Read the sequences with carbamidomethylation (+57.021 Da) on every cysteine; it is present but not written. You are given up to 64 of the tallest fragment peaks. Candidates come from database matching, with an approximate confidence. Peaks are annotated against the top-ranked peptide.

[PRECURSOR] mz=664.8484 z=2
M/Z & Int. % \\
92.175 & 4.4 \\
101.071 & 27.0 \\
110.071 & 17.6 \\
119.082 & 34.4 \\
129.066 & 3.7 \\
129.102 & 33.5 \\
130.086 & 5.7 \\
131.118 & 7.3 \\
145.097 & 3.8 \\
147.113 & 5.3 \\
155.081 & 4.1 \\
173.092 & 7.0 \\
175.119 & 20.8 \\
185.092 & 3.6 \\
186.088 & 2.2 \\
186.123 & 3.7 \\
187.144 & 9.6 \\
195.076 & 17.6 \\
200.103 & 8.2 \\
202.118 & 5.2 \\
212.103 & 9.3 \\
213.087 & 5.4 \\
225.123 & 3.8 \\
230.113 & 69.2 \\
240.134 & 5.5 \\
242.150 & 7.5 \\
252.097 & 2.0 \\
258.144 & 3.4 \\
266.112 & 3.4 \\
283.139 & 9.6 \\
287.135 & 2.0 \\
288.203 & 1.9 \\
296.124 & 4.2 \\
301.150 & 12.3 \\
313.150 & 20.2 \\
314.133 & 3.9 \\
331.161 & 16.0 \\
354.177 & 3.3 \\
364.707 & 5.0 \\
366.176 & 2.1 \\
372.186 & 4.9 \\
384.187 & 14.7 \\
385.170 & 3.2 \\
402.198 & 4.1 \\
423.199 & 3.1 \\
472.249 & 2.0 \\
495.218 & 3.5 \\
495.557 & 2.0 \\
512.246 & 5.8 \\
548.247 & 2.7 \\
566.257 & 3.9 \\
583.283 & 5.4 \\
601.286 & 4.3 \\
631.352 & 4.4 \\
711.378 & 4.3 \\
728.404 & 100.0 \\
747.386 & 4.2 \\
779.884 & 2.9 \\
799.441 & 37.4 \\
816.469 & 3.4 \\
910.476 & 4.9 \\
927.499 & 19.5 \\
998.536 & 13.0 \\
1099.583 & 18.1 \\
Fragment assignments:
- y1, 175.119
- y2, 288.203
- y7, 631.352
- y8, 728.404
- y8²⁺, 364.707
- y9, 799.441
- y10, 927.499
- y11, 998.536
- y12, 1099.583
- b2, 230.113
- b3, 331.161
- b4, 402.198
- y8-NH3, 711.378
- y10-NH3, 910.476
- b2-H2O, 212.103
- b2-NH3, 213.087
- b3-H2O, 313.150
- b3-NH3, 314.133
- b4-H2O, 384.187
- b4-NH3, 385.170
- b5-H2O, 512.246
- b6-H2O, 583.283
- a2, 202.118
- internal GA, 129.066
- internal TA-CO, 145.097
- internal PG, 155.081
- internal TA, 173.092
- internal AQ, 200.103
- internal GAL, 242.150
- internal APGG, 283.139
- internal GTGA, 287.135
- internal QTA, 301.150
- internal QAPG, 354.177
- internal TAQA, 372.186
- immonium Q, 101.071
Possible identities:
1. TQTAQAPGGTGALR - confident, 99%
Modifications: none | Calculated monoisotopic mass: 1327.6844 Da | Mass error: -1.6 ppm | Matched intensity: 71% | Bond coverage: 8 of 13 | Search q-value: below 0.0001 | Protein match: Aminotransferase (aspC, B6EMI6) | Taxon: Aliivibrio salmonicida

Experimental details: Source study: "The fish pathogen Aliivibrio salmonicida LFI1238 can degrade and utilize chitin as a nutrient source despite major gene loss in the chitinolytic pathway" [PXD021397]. Sampled organism(s): Aliivibrio salmonicida LFI1238. Experimental condition: strain: LFI1238; medium: minimal medium with 1% beta-chitin as sole carbon source; time: mid-exponential phase. Digest: trypsin. Tandem mass spectra were obtained on Q Exactive by means of HCD fragmentation.